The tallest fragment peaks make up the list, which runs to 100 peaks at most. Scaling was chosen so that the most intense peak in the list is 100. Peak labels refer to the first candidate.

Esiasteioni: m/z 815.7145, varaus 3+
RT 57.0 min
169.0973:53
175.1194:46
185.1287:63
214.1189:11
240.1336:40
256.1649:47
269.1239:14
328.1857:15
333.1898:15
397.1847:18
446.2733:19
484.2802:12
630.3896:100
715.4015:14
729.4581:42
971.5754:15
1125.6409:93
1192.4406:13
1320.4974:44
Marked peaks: 175.1194 -> y1 +R | 333.1898 -> y3 +SA | 446.2733 -> y4 +L | 630.3896 -> y6 +AL | 729.4581 -> y7 +V | 1125.6409 -> y11 | 1192.4406 -> b10 | 1320.4974 -> b11 +Q | 185.1287 -> int AL | 269.1239 -> int PGN | 397.1847 -> int QPGN
Call: SGMC[Carbamidomethyl]NIC[Carbamidomethyl]HTMQPGNQVALLSAR
Confidence: 0.90
Theoretical neutral mass: 2444.1181 Da; Error: +1.4 ppm; Share of listed intensity explained: 69%; Neutral mass: 2444.122 Da

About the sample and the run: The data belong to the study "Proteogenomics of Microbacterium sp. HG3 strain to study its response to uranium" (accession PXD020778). The sample was sourced from Microbacterium sp. Recorded for this sample: strain: HG3. The protease here was trypsin. The peptides were measured on Q Exactive HF.